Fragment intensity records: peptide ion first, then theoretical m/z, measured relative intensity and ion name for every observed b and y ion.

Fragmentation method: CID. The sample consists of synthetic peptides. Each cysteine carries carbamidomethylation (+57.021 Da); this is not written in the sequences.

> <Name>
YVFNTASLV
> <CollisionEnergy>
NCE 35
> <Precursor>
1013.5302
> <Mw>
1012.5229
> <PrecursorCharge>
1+
# m/z  Intensity (%)  Ion
524.250  4  b4
625.298  7  b5
696.335  20  b6
751.398  13  y7
783.367  13  b7
850.467  2  y8
896.451  100  b8

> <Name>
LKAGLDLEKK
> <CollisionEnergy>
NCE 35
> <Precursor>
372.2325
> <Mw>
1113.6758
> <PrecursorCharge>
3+
# m/z  Intensity (%)  Ion
138.108  3  y2^2
147.113  3  y1
242.186  12  b2
259.171  30  y4^2
275.208  10  y2
299.682  5  b6^2
313.223  2  b3
316.684  6  y5^2
356.224  2  b7^2
401.737  9  y7^2
404.250  6  y3
420.745  4  b8^2
437.256  100  y8^2
483.329  2  b5
484.792  2  b9^2
501.303  37  y9^2
517.334  6  y4
598.356  12  b6
632.361  3  y5
745.445  1  y6
840.483  3  b8

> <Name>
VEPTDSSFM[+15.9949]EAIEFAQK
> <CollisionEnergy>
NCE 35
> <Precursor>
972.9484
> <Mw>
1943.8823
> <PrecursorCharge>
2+
# m/z  Intensity (%)  Ion
346.208  2  y3
493.277  4  y4
622.320  8  y5
735.404  3  y6
806.441  2  y7
858.893  100  y15^2
923.414  1  y16^2
935.483  2  y8
1082.519  2  y9
1210.493  1  b11
1229.587  2  y10
1316.619  3  y11
1323.577  4  b12
1403.651  4  y12
1452.620  2  b13
1518.678  1  y13
1599.688  2  b14
1716.779  1  y15

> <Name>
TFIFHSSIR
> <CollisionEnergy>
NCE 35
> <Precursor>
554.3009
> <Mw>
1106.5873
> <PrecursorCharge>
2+
# m/z  Intensity (%)  Ion
175.119  3  y1
249.123  40  b2
288.203  2  y2
300.167  17  y5^2
362.207  19  b3
373.701  15  y6^2
375.235  9  y3
430.243  75  y7^2
462.267  43  y4
467.245  1  b8^2
503.777  17  y8^2
509.276  7  b4
599.326  69  y5
646.335  13  b5
733.367  6  b6
746.394  100  y6
820.399  1  b7
859.478  49  y7
933.483  3  b8

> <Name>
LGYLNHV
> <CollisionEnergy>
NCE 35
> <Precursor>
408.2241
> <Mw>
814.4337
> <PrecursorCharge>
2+
# m/z  Intensity (%)  Ion
171.113  33  b2
255.145  8  y2
323.171  48  y5^2
334.176  32  b3
349.685  12  b6^2
351.682  2  y6^2
369.188  40  y3
447.260  10  b4
482.272  65  y4
561.303  2  b5
645.336  100  y5
698.362  6  b6
702.357  74  y6